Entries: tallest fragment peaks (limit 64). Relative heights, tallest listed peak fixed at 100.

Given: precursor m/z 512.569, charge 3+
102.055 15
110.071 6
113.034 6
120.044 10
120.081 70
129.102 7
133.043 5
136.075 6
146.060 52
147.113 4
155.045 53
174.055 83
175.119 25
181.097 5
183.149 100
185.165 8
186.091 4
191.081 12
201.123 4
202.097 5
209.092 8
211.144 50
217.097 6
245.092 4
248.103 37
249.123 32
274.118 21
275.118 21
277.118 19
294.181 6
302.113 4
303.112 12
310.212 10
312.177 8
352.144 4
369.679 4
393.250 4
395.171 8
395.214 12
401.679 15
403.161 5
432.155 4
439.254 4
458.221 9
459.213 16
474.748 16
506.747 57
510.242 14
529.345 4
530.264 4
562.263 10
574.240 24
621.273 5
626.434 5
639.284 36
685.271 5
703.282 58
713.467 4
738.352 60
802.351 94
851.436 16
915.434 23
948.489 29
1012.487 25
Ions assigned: E immonium (102.055), H immonium (110.071), F immonium (120.081), y1 (175.119), b2 (248.103), int(PIV) (310.212), y2 (312.177), y5++ (352.144), y6-CH4SO++ (369.679), b3 (395.171), y3-CH4SO (395.214), y6++ (401.679), int(EPIV) (439.254), y7++ (458.221), y3 (459.213), y8-CH4SO++ (474.748), y8++ (506.747), y4-CH4SO (510.242), y9-H2O++ (562.263), y4 (574.240), y5-CH4SO (639.284), y5-H2O (685.271), y5 (703.282), y6-CH4SO (738.352), y6 (802.351), y7-CH4SO (851.436), y7 (915.434), y8-CH4SO (948.489), y8 (1012.487)
Top candidate: GW[Trp->Kynurenin]FEPIVEDM[Oxidation]HR
Chance of being right: 85%
Close rivals: something else [15%]
Formula: C68H98N18O21S
Calculated monoisotopic mass: 1534.6875 Da
Explained intensity: 55%
Bond coverage: 10 of 11
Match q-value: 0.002
Protein match: Apolipoprotein E (Apoe, P08226)
Organism: Mus musculus

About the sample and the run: Material from Mus musculus was analysed. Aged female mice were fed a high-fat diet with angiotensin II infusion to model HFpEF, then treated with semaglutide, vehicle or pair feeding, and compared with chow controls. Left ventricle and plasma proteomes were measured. Experimental condition: material: blood plasma. Proteolysis: trypsin. Fragmented using HCD.